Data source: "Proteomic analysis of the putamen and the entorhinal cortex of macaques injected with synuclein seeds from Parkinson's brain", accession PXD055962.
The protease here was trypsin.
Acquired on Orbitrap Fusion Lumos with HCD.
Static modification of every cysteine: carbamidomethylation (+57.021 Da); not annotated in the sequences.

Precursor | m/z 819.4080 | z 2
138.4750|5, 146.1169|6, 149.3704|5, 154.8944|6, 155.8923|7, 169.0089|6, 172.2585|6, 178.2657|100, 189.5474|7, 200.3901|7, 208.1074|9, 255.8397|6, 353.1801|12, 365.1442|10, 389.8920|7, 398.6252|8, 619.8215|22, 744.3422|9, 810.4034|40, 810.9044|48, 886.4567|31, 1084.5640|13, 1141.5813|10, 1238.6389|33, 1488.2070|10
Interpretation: QPSSPGPTPQNLSEAK [0.90]
PTMs: none | Calculated monoisotopic mass: 1636.8057 Da | Mass error: -2.6 ppm | Intensity explained: 51% | Backbone bonds with an ion: 4 of 15 | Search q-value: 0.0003 | Residues whose order the peaks leave open: Q1-S4, P7-T8, P9-K16
Identified fragments: 886.4567 -> y8; 1084.5640 -> y10; 1141.5813 -> y11; 1238.6389 -> y12; 619.8215 -> y12++; 208.1074 -> b2-H2O; 810.4034 -> parent-H2O++; 810.9044 -> parent-NH3++; 353.1801 -> int PGPT